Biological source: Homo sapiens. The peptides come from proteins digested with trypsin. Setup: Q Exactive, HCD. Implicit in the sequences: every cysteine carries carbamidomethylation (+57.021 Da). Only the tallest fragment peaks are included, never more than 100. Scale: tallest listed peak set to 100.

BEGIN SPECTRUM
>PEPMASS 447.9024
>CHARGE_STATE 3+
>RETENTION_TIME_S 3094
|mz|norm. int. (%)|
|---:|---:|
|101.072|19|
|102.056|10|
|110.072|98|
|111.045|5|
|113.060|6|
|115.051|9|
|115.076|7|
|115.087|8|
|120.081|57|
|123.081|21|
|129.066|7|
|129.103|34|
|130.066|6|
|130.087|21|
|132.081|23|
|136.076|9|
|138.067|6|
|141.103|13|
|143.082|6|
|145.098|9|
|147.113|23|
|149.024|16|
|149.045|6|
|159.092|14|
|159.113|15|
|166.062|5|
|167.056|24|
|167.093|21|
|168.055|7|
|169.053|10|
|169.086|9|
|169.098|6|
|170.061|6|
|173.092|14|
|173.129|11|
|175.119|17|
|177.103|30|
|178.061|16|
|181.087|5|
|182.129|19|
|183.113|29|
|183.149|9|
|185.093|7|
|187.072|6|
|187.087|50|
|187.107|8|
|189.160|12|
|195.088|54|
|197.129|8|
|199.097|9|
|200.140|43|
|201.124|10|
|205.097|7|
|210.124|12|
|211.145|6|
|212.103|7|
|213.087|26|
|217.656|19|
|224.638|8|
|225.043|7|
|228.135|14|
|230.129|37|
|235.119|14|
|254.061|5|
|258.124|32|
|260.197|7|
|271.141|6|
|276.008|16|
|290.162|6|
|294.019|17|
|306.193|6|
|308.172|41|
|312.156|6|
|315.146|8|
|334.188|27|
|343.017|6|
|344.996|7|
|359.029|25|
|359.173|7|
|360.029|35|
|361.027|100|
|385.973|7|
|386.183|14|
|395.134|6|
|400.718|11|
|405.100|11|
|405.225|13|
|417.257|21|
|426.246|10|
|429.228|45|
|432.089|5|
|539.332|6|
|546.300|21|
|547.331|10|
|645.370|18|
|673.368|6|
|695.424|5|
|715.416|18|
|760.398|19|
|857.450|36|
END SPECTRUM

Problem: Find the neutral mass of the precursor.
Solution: Multiplying (m/z − 1.00728) by 3 gives a neutral mass of 1340.685 Da.

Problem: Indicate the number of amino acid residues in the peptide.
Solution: Number of residues: 10.

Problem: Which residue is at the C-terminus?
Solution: Arginine [R].

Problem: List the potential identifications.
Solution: AWQVPDVEK[GG]R (prob. 99%)

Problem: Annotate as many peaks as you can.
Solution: 429.23 [y(6)²⁺]; 230.13 [a(2)]; 857.45 [y(6)]; 258.12 [b(2)]; 417.26 [y(2)]; 546.30 [y(3)]; 101.07 [immonium Q]; 760.40 [y(5)]; 645.37 [y(4)]; 175.12 [y(1)]; 159.09 [immonium W]; 386.18 [b(3)]; 102.06 [immonium E]

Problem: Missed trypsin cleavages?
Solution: No missed cleavages.

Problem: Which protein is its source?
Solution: Modulator of apoptosis 1 (MOAP1, Q96BY2), residues 194 to 203.